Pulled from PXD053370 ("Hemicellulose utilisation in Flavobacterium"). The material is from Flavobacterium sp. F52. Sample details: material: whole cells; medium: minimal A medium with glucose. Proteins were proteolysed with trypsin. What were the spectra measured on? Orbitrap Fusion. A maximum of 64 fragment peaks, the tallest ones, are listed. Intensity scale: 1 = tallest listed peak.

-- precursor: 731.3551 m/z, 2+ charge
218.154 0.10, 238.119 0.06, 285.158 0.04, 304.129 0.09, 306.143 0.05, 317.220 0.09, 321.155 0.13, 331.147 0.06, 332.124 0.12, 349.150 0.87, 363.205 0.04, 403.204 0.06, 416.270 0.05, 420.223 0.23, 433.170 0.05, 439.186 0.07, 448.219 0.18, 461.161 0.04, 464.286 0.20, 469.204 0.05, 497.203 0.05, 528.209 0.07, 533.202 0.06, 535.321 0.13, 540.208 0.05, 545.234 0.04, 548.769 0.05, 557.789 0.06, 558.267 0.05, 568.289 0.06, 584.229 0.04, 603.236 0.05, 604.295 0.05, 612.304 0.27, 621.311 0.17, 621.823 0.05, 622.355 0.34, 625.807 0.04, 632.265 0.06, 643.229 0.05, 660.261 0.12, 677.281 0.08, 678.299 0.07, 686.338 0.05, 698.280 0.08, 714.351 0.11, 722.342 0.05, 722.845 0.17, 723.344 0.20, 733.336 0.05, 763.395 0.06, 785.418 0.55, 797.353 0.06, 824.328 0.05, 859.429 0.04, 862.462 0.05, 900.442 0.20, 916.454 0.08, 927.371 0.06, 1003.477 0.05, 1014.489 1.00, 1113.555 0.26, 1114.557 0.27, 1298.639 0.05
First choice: YGQVNDYSAFVAK [near certain, 99%]
Elemental formula: C67H96N16O21; Theoretical neutral mass: 1460.6936 Da; Mass error: +1.4 ppm; Bond coverage: 11 of 12; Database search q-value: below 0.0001; Source protein: Glycine dehydrogenase (decarboxylating) (gcvP, A0AAC9D079); Protein positions: 233-245
Ions assigned: y2 218.15 | SAF internal 306.14 | y3 317.22 | a3 321.16 | b3-NH3 332.12 | b3 349.15 | a4 420.22 | b4 448.22 | y4 464.29 | YSAF internal 469.20 | y5 535.32 | b5-NH3 545.23 | y10-NH3++ 548.77 | y11-H2O++ 612.30 | y11++ 621.31 | y6 622.36 | b6-NH3 660.26 | b6 677.28 | p-H2O++ 722.34 | p-NH3++ 722.85 | p-NH3++ isotope 723.34 | y7 785.42 | y8 900.44 | b8 927.37 | y9 1014.49 | y10 1113.56 | y10 isotope 1114.56 | y12 1298.64